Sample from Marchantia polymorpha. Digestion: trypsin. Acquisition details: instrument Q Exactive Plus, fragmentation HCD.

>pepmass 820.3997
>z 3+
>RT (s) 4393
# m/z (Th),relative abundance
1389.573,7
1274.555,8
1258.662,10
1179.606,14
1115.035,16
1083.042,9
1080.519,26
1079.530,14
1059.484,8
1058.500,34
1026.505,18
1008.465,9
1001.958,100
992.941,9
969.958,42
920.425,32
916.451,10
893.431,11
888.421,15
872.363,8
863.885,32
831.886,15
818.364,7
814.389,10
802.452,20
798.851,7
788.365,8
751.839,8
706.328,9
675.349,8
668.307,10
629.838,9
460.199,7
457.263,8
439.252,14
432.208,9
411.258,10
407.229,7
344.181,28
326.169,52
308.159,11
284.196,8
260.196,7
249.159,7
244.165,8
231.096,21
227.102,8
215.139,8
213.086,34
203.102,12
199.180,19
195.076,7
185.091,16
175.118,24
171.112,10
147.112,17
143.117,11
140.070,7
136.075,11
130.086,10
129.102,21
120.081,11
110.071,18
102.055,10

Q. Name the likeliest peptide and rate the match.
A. ETLIYLSHLDHEDTEQQM[Oxidation]LK
Confidence: confident, 99%

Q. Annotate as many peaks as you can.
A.
- a1, 102.055
- H immonium, 110.071
- y1-H2O, 129.102
- y1-NH3, 130.086
- Y immonium, 136.075
- y1, 147.112
- a2, 203.102
- b2-H2O, 213.086
- internal TL, 215.139
- b2, 231.096
- y2, 260.196
- b3-H2O, 326.169
- b3, 344.181
- y3, 407.229
- b4-H2O, 439.252
- b4, 457.263
- y12²⁺, 751.839
- precursor-H2O³⁺, 814.389
- y14-CH4SO²⁺, 831.886
- y14²⁺, 863.885
- y15-CH4SO²⁺, 888.421
- y7, 893.431
- y15²⁺, 920.425
- y16-CH4SO²⁺, 969.958
- y16-H2O²⁺, 992.941
- y16²⁺, 1001.958
- y8, 1008.465
- y17-CH4SO²⁺, 1026.505
- y17²⁺, 1058.500
- y18-CH4SO²⁺, 1083.042
- y18²⁺, 1115.035
- y10, 1274.555
- y11, 1389.573

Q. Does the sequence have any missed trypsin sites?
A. The peptide contains none.

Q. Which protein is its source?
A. Importin N-terminal domain-containing protein (Mp_7g03970, A0AAF6BVX9), residues 461 to 480.

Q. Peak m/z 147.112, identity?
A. m/z 147.112 corresponds to y1, i.e. the last residue (K), charge 1+.

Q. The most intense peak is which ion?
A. mz=1001.958; ion=y16²⁺; description=the last 16 residues (YLSHLDHEDTEQQMLK), charge 2+